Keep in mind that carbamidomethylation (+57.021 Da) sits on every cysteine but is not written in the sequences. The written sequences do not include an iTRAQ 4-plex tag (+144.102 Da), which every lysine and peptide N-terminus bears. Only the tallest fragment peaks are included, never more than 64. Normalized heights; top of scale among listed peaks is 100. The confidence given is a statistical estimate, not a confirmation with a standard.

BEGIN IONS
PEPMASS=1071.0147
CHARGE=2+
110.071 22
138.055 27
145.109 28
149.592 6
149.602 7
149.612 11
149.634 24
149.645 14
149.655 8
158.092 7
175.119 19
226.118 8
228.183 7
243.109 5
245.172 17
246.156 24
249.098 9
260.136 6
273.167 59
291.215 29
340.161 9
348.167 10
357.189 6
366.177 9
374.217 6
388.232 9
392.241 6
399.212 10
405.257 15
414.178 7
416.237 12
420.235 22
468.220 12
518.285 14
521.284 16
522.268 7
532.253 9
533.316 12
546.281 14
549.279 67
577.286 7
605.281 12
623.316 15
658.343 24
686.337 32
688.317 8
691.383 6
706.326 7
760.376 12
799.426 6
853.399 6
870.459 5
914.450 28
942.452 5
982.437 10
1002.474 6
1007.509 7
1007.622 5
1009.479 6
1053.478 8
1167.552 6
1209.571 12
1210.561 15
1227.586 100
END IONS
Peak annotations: 175.119 is y1, 246.156 is y2, 522.268 is y4, 623.316 is y5, 760.376 is y6, 1002.474 is y8, 1227.586 is y10, 273.167 is b1, 420.235 is b2, 549.279 is b3, 686.337 is b4, 799.426 is b5, 914.450 is b6, 158.092 is y1-NH3, 357.189 is y3-H2O, 1209.571 is y10-H2O, 1210.561 is y10-NH3, 532.253 is b3-NH3, 245.172 is a1, 392.241 is a2, 521.284 is a3, 658.343 is a4, 226.118 is PQ internal, 243.109 is QN internal, 340.161 is PQN internal, 366.177 is HLD internal, 414.178 is FEH internal, 468.220 is PQNQ internal, 605.281 is PQNQH internal, 706.326 is PQNQHT internal, 110.071 is imm(H), 145.109 is tag ion
Leading candidate: QFEHLDPQNQHTFEAR
ID confidence: very strong, 99%
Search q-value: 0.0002 | Protein: Nucleobindin-1 (Nucb1, Q02819) | Measured neutral mass: 2140.015 Da | Residues the ladder does not order: P7-Q8, N9-Q10, F13-E14

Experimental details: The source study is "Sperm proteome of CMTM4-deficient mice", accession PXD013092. The sample was obtained from Mus musculus. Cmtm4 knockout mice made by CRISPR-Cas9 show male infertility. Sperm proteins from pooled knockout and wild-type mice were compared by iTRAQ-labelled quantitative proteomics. Experimental condition: material: sperm; itraq mix: Cmtm4 knockout and wild type. The digest was prepared with trypsin. Spectra from Q Exactive.